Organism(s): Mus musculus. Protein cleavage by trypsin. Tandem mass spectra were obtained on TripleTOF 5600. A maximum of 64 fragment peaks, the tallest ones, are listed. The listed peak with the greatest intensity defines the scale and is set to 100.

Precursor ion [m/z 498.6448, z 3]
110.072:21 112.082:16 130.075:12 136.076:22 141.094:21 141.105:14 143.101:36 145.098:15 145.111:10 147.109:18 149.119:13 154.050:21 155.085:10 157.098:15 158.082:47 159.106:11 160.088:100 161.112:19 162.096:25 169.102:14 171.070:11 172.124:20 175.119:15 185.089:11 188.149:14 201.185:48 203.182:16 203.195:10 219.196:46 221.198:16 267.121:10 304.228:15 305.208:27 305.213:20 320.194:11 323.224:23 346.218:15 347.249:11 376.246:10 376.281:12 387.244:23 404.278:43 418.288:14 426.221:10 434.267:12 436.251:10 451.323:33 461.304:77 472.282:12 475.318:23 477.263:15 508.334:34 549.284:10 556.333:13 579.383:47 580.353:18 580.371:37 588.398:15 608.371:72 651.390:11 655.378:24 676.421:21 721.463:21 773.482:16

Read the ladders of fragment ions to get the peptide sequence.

The neutral mass of the precursor (m/z 498.6448, 3+) is 1492.913 Da.

y ladder as read from the C-terminus, with water plus a proton (19.018) as the base:
y1 451.323: +432.305 = K(+304.21)
y2 508.334: +57.011 = G
y3 579.383: +71.049 = A
y4 676.421: +97.038 = P
y5 773.482: +97.061 = P
Whole peptide (MH+) minus the last y ion: 720.44 = a gap, left open

b series, N-terminal residue first, counted from a proton (1.007):
b1 404.278: +403.271 = V with the terminal +304.21
b2 461.304: +57.026 = G
b3 608.371: +147.067 = F
b4 721.463: +113.092 = L/I

The peptide in the match is [iTRAQ8plex]-VGFLPPAGK[iTRAQ8plex], at 1492.923 Da by calculation. The masses do not tell L from I, so that choice is not read from the ladders.

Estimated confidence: 0.99
Annotation: whole tag 305.21, a1 376.28, y5++ 387.24, b1 404.28, y1 451.32, b2 461.30, y2 508.33, y3 579.38, a3 580.37, b3 608.37, y4 676.42, b4 721.46, y5 773.48